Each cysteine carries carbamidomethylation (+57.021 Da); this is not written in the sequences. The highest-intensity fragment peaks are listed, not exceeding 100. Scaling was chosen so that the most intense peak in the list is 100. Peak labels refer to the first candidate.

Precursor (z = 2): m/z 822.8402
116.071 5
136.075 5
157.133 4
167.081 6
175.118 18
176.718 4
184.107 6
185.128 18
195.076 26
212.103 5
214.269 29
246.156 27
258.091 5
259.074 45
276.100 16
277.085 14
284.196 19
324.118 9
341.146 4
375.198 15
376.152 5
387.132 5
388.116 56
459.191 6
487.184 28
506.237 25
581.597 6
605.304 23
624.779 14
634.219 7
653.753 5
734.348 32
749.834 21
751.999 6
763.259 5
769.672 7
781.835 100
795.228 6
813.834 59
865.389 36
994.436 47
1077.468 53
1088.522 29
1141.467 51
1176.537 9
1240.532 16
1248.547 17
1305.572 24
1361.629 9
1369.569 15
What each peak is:
mz,ion
175.118,y1 +R
246.156,y2 +A
375.198,y3 +E
506.237,y4 +M
605.304,y5 +V
734.348,y6 +E
865.389,y7 +M
994.436,y8 +E
1141.467,y9 +M[Oxidation]
1240.532,y10 +V
1369.569,y11 +E
276.100,b2 +QM[Oxidation]
1077.468,y9-CH4SO
1176.537,y10-CH4SO
1305.572,y11-CH4SO
212.103,b2-CH4SO
258.091,b2-H2O
259.074,b2-NH3
341.146,b3-CH4SO
387.132,b3-H2O
388.116,b3-NH3
487.184,b4-NH3
634.219,b5-NH3
763.259,b6-NH3
813.834,precursor-H2O++
277.085,internal-M[Oxidation]E
376.152,internal-M[Oxidation]EV
Call: QM[Oxidation]EVM[Oxidation]EMEVMEAR
Posterior probability: 0.99
Other contenders: none close
Elemental formula: C64H109N17O25S4
Precursor mass error: -0.3 ppm
Explained intensity: 64%
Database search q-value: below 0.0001
Protein: Unconventional myosin-XVIIIa (Myo18a, Q9JMH9)
Residues: 1335-1347
Organism: Mus musculus
Order not shown by the fragments: Q1-M2

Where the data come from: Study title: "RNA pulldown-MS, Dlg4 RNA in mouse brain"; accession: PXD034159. The specimen is from Mus musculus. Sample conditions: material: brain lysate; extract: RNA pulldown eluate (biotin elution). Proteolysis: trypsin. Mass spectrometer used: Q Exactive HF.